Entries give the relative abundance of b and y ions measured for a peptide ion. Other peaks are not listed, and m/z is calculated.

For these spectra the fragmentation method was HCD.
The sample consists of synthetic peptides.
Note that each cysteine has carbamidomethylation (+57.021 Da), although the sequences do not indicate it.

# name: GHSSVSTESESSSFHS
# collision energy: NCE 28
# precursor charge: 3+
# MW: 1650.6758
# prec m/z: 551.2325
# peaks
m/z 996.391 intensité 8 y9
m/z 867.348 intensité 41 y8
m/z 785.342 intensité 24 b8
m/z 780.316 intensité 22 y7
m/z 656.300 intensité 18 b7
m/z 651.273 intensité 100 y6
m/z 564.241 intensité 36 y5
m/z 555.252 intensité 18 b6
m/z 477.209 intensité 25 y4
m/z 468.220 intensité 24 b5
m/z 436.691 intensité 7 b9++
m/z 393.175 intensité 11 b8++
m/z 369.152 intensité 5 b4
m/z 282.120 intensité 5 b3
m/z 243.109 intensité 32 y2
m/z 195.088 intensité 14 b2
m/z 106.050 intensité 56 y1

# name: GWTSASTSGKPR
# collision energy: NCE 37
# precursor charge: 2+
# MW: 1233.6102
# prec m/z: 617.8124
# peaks
m/z 991.517 intensité 92 y10
m/z 890.469 intensité 100 y9
m/z 803.437 intensité 54 y8
m/z 732.400 intensité 100 y7
m/z 645.368 intensité 32 y6
m/z 544.320 intensité 27 y5
m/z 496.262 intensité 13 y10++
m/z 457.288 intensité 19 y4
m/z 445.738 intensité 7 y9++
m/z 366.704 intensité 7 y7++
m/z 272.172 intensité 34 y2
m/z 244.108 intensité 78 b2
m/z 175.119 intensité 24 y1

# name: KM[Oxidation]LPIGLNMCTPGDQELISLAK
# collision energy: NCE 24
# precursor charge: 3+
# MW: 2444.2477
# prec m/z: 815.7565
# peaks
m/z 1431.715 intensité 5 y13
m/z 1275.626 intensité 17 b11
m/z 1271.684 intensité 14 y12
m/z 1174.578 intensité 7 b10
m/z 1170.636 intensité 87 y11
m/z 1114.560 intensité 4 b20++
m/z 1073.584 intensité 11 y10
m/z 1029.024 intensité 6 y19++
m/z 1014.547 intensité 12 b9
m/z 883.507 intensité 22 b8
m/z 769.464 intensité 14 b7
m/z 656.380 intensité 4 b6
m/z 638.317 intensité 15 b11++
m/z 636.346 intensité 16 y12++
m/z 599.359 intensité 12 b5
m/z 587.793 intensité 3 b10++
m/z 585.822 intensité 100 y11++
m/z 531.350 intensité 6 y5
m/z 507.777 intensité 9 b9++
m/z 442.257 intensité 10 b8++
m/z 418.266 intensité 15 y4
m/z 389.222 intensité 13 b3
m/z 385.236 intensité 3 b7++
m/z 218.150 intensité 6 y2
m/z 147.113 intensité 6 y1

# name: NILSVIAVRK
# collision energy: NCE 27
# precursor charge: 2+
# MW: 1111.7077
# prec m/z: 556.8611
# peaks
m/z 966.609 intensité 3 b9
m/z 885.588 intensité 100 y8
m/z 810.508 intensité 1 b8
m/z 772.504 intensité 90 y7
m/z 711.440 intensité 1 b7
m/z 685.472 intensité 25 y6
m/z 640.403 intensité 3 b6
m/z 586.404 intensité 51 y5
m/z 527.319 intensité 4 b5
m/z 499.840 intensité 10 y9++
m/z 483.808 intensité 3 b9++
m/z 473.319 intensité 24 y4
m/z 443.298 intensité 56 y8++
m/z 428.250 intensité 11 b4
m/z 402.282 intensité 8 y3
m/z 386.756 intensité 3 y7++
m/z 343.240 intensité 2 y6++
m/z 341.218 intensité 40 b3
m/z 303.214 intensité 7 y2
m/z 293.705 intensité 1 y5++
m/z 228.134 intensité 100 b2
m/z 147.113 intensité 3 y1

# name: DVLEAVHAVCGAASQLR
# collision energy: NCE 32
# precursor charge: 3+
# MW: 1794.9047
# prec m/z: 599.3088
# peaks
m/z 1222.589 intensité 2 b12
m/z 1169.584 intensité 22 y11
m/z 1151.551 intensité 4 b11
m/z 1032.526 intensité 55 y10
m/z 961.488 intensité 48 y9
m/z 934.499 intensité 10 b9
m/z 862.420 intensité 68 y8
m/z 835.431 intensité 14 b8
m/z 791.412 intensité 100 y15++
m/z 764.394 intensité 4 b7
m/z 734.870 intensité 64 y14++
m/z 702.389 intensité 52 y7
m/z 670.349 intensité 43 y13++
m/z 645.368 intensité 14 y6
m/z 634.830 intensité 15 y12++
m/z 585.296 intensité 75 y11++
m/z 576.279 intensité 6 b11++
m/z 574.331 intensité 39 y5
m/z 528.266 intensité 5 b5
m/z 503.294 intensité 29 y4
m/z 457.229 intensité 4 b4
m/z 431.714 intensité 7 y8++
m/z 418.219 intensité 1 b8++
m/z 416.262 intensité 6 y3
m/z 328.187 intensité 11 b3
m/z 288.203 intensité 7 y2
m/z 215.103 intensité 71 b2
m/z 175.119 intensité 13 y1

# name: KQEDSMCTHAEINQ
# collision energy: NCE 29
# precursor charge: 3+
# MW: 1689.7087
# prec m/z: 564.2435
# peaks
m/z 879.333 intensité 3 b7
m/z 772.827 intensité 35 b13++
m/z 719.303 intensité 5 b6
m/z 715.806 intensité 32 b12++
m/z 659.264 intensité 100 b11++
m/z 594.742 intensité 18 b10++
m/z 588.262 intensité 14 b5
m/z 559.224 intensité 11 b9++
m/z 552.234 intensité 4 y9++
m/z 501.230 intensité 5 b4
m/z 386.203 intensité 3 b3
m/z 294.635 intensité 1 b5++
m/z 261.119 intensité 7 y2
m/z 257.161 intensité 3 b2
m/z 147.076 intensité 71 y1